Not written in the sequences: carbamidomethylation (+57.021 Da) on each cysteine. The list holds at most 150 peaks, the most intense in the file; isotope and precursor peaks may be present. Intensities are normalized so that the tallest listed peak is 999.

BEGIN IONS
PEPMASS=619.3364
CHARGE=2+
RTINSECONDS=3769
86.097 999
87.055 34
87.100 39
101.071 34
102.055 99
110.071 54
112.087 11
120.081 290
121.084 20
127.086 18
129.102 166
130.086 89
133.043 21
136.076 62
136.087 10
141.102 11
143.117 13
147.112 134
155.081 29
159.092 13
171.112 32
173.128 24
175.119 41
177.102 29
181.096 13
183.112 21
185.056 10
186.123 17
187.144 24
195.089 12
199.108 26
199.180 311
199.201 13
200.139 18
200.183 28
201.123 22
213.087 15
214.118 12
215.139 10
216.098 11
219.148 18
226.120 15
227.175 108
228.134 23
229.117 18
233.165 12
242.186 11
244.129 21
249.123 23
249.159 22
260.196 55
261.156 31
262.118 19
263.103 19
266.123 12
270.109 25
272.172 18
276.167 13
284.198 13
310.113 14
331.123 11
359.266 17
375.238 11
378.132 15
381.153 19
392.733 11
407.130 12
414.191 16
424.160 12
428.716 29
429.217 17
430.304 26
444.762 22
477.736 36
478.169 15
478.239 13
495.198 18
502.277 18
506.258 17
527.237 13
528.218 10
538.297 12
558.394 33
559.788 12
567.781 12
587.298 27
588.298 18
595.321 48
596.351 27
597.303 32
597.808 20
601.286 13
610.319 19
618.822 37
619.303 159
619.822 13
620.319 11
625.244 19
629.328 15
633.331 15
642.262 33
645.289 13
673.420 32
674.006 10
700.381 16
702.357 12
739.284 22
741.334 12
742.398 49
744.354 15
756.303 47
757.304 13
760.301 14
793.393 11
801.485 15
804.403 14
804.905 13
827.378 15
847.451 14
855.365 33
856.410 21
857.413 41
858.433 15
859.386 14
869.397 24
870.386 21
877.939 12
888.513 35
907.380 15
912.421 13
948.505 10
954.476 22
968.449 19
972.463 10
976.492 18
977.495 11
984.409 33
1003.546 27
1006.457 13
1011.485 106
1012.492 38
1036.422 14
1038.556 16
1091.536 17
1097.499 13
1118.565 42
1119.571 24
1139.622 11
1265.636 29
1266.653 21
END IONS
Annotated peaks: 175.119 is y_1+ +R | 276.167 is y_2+ +T | 375.238 is y_3+ +V | 538.297 is y_4+ +Y | 595.321 is y_5+ +G | 742.398 is y_6+ +F | 857.413 is y_7+ +D | 954.476 is y_8+ +P | 477.736 is y_8++ | 1011.485 is y_9+ +G | 506.258 is y_9++ | 227.175 is b_2+ +LL | 284.198 is b_3+ +G | 700.381 is b_7+ | 199.180 is a_2+ | 610.319 is p-H2O++ | 127.086 is internal-GP-CO | 143.117 is internal-LG-CO | 155.081 is internal-GP | 171.112 is internal-LG | 173.128 is internal-VT-CO | 183.112 is internal-VT-H2O | 201.123 is internal-VT | 213.087 is internal-PD | 263.103 is internal-DF | 270.109 is internal-GPD | 86.097 is L/I immonium | 112.087 is R-NH3 immonium | 120.081 is F immonium | 136.076 is Y immonium | 87.100 is L/I immonium isotope | 121.084 is F immonium isotope | 200.183 is a_2+ isotope | 478.239 is y_8++ isotope | 1012.492 is y_9+ isotope
Best hit: LLGPDFGYVTR - very likely
Precursor mass error: +6.4 ppm | Explained intensity: 48% | Backbone bonds with an ion: 9 of 10 | Precursor neutral mass: 1236.658 Da | Residues whose order the peaks leave open: none

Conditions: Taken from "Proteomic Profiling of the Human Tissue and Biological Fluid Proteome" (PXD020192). Source species: Homo sapiens. The sample: material: frontal cortex; clinical group: normal. The peptides result from digestion with trypsin. The instrument in this experiment was Q Exactive HF; ions were fragmented by HCD.